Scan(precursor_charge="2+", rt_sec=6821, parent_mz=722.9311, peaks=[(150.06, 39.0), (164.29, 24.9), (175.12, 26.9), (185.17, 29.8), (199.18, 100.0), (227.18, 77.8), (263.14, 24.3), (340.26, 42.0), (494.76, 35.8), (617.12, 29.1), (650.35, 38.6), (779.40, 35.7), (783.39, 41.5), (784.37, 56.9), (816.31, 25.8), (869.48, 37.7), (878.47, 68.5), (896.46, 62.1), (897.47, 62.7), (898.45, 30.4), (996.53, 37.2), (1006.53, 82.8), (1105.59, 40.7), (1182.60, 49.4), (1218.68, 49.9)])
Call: LILVQVEQLYAR [very strong]
PTMs: none
Calculated monoisotopic mass: 1443.8449 Da
Cleavages seen: 7 of 11
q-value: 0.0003
Protein match: Interferon regulatory factor 8 (Irf8, P23611)
Position in protein: 362-373
Measured neutral mass: 1443.848 Da
Order not fixed by the main ion series: Q8-A11
Marked peaks: 175.12 is y1 +R, 650.35 is y5, 779.40 is y6 +E, 878.47 is y7 +V, 1006.53 is y8 +Q, 1105.59 is y9 +V, 1218.68 is y10 +L, 227.18 is b2 +LI, 340.26 is b3 +L, 494.76 is y8-H2O 2+, 199.18 is a2

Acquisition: Sample from Mus musculus. Protein digestion was performed with trypsin. Instrument and fragmentation method: Orbitrap Exploris 480, HCD.